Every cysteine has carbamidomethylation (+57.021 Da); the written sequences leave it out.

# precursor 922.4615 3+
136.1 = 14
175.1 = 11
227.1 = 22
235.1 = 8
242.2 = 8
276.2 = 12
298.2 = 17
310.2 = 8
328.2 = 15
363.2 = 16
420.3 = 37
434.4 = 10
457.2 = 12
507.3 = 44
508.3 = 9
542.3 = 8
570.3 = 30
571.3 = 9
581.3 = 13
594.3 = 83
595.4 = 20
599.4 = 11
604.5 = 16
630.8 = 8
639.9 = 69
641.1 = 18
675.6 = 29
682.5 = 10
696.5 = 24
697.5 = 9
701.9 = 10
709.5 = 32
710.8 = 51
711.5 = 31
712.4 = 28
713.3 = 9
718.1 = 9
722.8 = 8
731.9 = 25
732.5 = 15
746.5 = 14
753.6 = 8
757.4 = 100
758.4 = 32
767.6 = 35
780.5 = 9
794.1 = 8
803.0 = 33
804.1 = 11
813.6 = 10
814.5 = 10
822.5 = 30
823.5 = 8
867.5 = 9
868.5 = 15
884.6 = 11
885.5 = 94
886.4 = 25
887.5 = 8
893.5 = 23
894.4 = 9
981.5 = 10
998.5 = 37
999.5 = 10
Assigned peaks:
175.1,y1 +R
276.2,y2 +T
363.2,y3 +S
420.3,y4 +G
507.3,y5 +S
594.3,y6 +S
757.4,y7 +Y
885.5,y8 +Q
998.5,y9 +L
599.4,b6
675.6,b13 2+
710.8,b14 2+ +A
767.6,b15 2+ +I
803.0,b16 2+ +A
884.6,b17 2+ +Y
868.5,y8-NH3
701.9,b14-H2O 2+
581.3,b6-H2O or y10 2+
136.1,Imm-Y
508.3,y5 13C
595.4,y6 13C
758.4,y7 13C
886.4,y8 13C
999.5,y9 13C
Likeliest peptide: AAPETELPKADPEAIAYLQYSSGSTR
Probability: 99%
Alternatives: n/a
Mods: none; Chemical formula: C121H189N31O43; Monoisotopic mass: 2764.3556 Da; Mass error: +2.6 ppm; Intensity explained: 54%; Bonds covered: 14 of 25; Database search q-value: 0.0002; Neutral mass: 2764.363 Da; Order not shown by the fragments: A1-E6, L7-E13

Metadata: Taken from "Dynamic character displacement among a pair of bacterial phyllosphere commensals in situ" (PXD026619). The study covers Rhizobium sp. Leaf68 and Sphingomonas sp. Leaf257. Protease: trypsin. Acquired on Orbitrap Fusion with HCD. Low-resolution MS/MS; allow 0.5 m/z on fragment masses.